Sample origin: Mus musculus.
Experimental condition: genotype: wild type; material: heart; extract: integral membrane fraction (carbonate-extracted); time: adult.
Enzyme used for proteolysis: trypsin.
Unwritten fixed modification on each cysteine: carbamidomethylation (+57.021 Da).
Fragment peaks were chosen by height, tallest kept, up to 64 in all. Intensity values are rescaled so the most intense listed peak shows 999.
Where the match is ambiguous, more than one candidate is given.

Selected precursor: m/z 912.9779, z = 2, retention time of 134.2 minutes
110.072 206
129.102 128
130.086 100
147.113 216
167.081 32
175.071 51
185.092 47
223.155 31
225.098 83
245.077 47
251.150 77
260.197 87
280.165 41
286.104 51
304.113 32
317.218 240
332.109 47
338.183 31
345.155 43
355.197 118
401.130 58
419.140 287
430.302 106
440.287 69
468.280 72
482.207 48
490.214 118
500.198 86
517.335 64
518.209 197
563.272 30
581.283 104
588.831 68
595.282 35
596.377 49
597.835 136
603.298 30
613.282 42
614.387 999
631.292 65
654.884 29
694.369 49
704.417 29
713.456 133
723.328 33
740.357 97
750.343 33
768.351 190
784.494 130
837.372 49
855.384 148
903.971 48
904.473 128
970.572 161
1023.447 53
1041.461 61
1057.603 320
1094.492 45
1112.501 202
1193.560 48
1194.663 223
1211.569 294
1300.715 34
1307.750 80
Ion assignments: y1 = 147.113, y2 = 260.197, y3 = 317.218, y4 = 430.302, y5 = 517.335, y6 = 614.387, y7 = 713.456, y8 = 784.494, y9 = 970.572, y10 = 1057.603, y11 = 1194.663, y11 2+ = 597.835, y12 = 1307.750, b2 = 175.071, b3 = 304.113, b4 = 419.140, b5 = 518.209, b6 = 631.292, b7 = 768.351, b8 = 855.384, b9 = 1041.461, b10 = 1112.501, b11 = 1211.569, y1-H2O = 129.102, y1-NH3 = 130.086, y6-H2O = 596.377, y11-H2O 2+ = 588.831, b3-H2O = 286.104, b4-H2O = 401.130, b5-H2O = 500.198, b6-H2O = 613.282, b7-H2O = 750.343, b8-H2O = 837.372, b9-H2O = 1023.447, b10-H2O = 1094.492, b11-H2O = 1193.560, a5 = 490.214, a6 = 603.298, a7 = 740.357, precursor-H2O 2+ = 903.971, int PS-H2O = 167.081, int PS = 185.092, int LH-CO = 223.155, int HS = 225.098, int ED = 245.077, int LH = 251.150, int SED = 332.109, int LHS = 338.183, int SWA = 345.155, int AVPS = 355.197, int PSLGL = 468.280, imm H = 110.072
Leading candidate: SSEDVLHSWAVPSLGLK (0.99)
Mods: none | Molecular formula: C82H129N21O26